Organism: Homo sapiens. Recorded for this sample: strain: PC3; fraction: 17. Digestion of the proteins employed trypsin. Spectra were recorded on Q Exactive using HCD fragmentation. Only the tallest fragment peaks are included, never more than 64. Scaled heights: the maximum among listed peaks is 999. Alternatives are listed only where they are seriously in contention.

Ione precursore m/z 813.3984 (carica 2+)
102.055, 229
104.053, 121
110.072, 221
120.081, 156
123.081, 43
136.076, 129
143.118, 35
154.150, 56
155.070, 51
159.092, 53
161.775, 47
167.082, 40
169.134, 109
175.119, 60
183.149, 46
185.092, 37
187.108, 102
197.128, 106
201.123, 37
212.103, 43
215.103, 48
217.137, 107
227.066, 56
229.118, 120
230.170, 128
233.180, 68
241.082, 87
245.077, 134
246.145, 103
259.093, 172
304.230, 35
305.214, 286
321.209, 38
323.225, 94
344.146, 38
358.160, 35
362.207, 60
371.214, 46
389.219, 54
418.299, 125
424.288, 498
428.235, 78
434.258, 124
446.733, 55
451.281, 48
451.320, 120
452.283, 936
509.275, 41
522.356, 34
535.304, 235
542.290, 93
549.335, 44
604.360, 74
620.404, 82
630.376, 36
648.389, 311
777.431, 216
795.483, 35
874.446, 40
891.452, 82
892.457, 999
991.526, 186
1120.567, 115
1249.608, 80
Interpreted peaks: 246.15 y2, 434.26 b1, 535.30 b2, 648.39 b3, 777.43 b4, 892.46 b5, 991.53 b6, 1120.57 b7, 1249.61 b8, 229.12 y2-NH3, 630.38 b3-H2O, 874.45 b5-H2O, 344.15 int. EDV, 358.16 int. IED, 102.06 E immonium, 104.05 M immonium, 305.21 cleaved tag
Call: [TMTpro]-ETIEDVEEMLN
P(correct): 0.99
Modified residues: a TMTpro tag on the N-terminus
Elemental formula: C62[13C]7H113N13[15N]2O27S
Mass error: -0.3 ppm
Cleavages seen: 9 of 10
Protein: 26S proteasome non-ATPase regulatory subunit 13 (PSMD13, Q9UNM6)
Organism: Homo sapiens